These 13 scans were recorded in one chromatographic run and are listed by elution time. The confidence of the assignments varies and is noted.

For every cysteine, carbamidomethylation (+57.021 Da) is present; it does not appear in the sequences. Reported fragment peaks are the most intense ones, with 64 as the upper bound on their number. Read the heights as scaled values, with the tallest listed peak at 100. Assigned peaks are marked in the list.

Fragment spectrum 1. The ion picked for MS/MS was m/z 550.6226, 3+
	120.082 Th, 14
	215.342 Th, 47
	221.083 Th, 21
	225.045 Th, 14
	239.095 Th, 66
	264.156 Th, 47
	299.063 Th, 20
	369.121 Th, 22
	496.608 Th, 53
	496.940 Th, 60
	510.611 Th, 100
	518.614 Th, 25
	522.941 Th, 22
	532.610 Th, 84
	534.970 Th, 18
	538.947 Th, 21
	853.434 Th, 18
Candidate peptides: no reliable match

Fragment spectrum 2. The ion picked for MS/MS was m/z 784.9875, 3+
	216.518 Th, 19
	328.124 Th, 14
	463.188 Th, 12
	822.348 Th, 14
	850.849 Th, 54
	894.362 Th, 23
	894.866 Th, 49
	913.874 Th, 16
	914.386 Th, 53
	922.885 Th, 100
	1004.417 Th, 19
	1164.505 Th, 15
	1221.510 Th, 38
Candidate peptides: unknown

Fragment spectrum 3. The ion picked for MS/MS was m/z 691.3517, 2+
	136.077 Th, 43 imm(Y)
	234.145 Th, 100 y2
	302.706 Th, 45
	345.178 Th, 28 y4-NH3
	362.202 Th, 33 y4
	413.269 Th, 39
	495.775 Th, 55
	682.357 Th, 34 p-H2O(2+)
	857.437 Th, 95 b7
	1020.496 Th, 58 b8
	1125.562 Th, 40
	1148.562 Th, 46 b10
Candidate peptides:
1. RWGETARYAGSK - 0.25

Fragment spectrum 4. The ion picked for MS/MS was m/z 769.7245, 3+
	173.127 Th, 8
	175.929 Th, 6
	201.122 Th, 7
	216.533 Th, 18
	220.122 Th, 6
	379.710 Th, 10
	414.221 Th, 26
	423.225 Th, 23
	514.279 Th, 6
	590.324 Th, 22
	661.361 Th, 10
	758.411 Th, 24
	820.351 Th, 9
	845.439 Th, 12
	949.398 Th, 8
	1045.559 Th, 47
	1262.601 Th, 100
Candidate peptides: no reliable match

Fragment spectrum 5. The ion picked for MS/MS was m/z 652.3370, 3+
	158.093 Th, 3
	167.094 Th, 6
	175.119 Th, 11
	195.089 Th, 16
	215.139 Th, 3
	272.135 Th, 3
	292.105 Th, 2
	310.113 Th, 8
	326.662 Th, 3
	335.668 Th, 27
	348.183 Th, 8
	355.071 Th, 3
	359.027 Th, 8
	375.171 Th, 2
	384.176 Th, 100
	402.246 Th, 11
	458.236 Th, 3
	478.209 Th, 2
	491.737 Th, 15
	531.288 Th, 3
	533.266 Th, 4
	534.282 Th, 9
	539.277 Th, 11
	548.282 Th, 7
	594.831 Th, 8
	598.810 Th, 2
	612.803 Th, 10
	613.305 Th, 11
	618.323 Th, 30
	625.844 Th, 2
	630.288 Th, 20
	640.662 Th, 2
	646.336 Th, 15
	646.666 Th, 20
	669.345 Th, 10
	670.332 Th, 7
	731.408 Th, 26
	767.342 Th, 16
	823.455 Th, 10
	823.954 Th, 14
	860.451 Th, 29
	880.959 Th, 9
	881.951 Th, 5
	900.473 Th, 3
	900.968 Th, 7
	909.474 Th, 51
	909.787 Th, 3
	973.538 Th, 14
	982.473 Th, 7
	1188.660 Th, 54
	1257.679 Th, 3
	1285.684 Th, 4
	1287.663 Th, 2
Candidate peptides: no reliable match

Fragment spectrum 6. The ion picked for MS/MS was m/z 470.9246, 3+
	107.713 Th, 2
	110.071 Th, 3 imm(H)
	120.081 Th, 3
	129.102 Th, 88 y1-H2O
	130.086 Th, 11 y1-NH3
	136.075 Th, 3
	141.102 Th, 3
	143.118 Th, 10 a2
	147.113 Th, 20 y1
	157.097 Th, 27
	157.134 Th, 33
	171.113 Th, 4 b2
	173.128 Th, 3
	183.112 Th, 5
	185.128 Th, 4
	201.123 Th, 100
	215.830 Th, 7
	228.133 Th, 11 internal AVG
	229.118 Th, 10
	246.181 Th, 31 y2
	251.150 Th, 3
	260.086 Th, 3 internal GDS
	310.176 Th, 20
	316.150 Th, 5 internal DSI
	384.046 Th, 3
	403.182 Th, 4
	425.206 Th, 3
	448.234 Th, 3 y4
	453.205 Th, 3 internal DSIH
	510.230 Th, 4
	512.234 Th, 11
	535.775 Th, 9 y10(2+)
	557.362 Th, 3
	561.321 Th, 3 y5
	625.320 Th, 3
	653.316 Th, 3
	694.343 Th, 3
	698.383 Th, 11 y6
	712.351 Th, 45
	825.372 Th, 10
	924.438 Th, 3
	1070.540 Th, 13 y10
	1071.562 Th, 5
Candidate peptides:
1. GLAVGDSIHISDVK - 0.99

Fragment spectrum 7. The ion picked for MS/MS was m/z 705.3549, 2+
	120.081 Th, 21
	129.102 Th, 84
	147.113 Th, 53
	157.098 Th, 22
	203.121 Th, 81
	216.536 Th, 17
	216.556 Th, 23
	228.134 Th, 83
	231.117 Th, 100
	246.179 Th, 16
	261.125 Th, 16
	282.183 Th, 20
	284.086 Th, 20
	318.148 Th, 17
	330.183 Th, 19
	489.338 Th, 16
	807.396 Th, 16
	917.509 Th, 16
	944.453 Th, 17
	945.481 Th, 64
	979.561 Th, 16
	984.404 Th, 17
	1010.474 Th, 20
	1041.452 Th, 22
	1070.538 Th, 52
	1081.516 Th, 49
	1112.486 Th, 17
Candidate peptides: unidentified

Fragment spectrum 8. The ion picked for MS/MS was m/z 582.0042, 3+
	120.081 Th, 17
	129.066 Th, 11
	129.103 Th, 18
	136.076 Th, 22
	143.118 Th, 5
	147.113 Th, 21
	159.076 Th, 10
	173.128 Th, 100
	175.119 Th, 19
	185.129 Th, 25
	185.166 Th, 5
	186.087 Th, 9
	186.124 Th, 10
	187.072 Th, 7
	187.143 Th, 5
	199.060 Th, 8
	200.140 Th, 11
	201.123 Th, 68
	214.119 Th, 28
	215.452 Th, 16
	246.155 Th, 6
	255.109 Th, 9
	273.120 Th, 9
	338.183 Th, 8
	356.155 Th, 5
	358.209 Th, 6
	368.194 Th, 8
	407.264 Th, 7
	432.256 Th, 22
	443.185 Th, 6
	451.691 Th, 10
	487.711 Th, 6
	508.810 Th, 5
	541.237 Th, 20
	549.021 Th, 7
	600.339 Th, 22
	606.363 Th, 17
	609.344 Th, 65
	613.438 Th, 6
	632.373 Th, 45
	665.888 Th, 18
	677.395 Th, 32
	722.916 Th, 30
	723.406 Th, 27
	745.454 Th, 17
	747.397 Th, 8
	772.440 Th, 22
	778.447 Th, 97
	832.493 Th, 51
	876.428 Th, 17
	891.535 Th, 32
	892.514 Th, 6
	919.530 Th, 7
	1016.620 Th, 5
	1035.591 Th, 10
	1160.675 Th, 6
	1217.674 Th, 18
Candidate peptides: no peptide assigned

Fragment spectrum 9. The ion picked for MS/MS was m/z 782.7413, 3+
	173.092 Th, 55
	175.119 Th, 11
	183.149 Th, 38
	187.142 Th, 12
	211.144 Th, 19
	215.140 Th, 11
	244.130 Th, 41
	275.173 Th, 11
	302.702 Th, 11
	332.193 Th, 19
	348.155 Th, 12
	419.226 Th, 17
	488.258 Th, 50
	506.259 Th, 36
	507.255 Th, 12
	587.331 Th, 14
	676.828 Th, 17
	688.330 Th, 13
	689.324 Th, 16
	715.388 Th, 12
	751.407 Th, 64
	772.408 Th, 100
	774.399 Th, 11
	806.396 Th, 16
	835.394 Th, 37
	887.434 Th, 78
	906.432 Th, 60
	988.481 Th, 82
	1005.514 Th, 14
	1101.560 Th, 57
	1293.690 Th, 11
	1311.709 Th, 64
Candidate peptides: no reliable match

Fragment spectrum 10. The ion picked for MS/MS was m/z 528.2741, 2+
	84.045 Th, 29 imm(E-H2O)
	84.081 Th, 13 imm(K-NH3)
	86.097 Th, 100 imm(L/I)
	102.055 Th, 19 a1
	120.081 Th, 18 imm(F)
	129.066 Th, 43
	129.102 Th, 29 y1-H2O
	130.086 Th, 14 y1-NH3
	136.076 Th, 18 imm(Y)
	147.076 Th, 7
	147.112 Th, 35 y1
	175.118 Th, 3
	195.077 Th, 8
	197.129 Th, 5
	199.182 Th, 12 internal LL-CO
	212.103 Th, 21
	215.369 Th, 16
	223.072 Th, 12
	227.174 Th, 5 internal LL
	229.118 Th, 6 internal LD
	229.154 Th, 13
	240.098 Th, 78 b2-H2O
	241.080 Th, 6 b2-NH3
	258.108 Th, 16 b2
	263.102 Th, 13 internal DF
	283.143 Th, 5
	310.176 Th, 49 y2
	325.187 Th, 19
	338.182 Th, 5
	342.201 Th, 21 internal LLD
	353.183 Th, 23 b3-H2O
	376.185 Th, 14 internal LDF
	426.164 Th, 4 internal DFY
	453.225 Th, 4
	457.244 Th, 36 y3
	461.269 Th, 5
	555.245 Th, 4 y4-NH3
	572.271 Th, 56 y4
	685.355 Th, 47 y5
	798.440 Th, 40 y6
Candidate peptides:
1. EQLLDFYK - 0.95

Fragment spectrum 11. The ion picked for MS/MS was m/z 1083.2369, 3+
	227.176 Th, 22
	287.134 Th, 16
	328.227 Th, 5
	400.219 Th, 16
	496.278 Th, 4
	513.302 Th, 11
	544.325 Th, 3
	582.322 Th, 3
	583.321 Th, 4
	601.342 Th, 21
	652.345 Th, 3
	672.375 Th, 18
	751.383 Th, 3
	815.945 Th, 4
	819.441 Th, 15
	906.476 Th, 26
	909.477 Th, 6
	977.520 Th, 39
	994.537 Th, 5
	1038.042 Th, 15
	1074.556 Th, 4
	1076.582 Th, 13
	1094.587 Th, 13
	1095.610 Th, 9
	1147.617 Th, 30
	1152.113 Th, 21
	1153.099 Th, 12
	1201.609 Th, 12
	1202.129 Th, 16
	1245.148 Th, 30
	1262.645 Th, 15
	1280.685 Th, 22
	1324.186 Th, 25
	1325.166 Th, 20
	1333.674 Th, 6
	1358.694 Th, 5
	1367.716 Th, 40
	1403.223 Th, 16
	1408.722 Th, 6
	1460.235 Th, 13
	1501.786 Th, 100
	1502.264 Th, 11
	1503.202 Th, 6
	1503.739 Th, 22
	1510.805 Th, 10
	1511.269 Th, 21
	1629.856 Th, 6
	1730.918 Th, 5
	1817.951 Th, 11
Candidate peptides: unidentified

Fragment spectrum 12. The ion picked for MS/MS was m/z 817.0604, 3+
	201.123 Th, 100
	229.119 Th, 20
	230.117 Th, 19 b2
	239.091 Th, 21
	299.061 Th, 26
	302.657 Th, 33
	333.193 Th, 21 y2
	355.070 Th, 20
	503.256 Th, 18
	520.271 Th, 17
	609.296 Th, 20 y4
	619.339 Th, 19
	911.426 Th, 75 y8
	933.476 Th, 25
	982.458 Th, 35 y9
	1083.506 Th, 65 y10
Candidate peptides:
1. QTYVDTLGNFNLTAGSGTFEWK - 0.90

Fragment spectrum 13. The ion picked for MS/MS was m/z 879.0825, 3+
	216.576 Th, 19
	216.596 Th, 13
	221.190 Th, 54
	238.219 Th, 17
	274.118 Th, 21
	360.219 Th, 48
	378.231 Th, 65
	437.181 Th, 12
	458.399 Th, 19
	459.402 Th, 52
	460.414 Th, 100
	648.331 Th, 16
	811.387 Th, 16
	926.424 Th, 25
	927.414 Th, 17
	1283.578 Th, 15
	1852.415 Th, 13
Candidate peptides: no peptide assigned

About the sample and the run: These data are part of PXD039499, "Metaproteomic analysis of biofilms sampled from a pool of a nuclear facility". Sample details: organism: biofilm bacterial community (Sphingomonas, Caulobacter, Acidovorax); material: biofilm scraped from pool wall; setting: storage pool for radioactive materials in a nuclear facility. Cleavage enzyme: trypsin. The measurements were made on Q Exactive HF.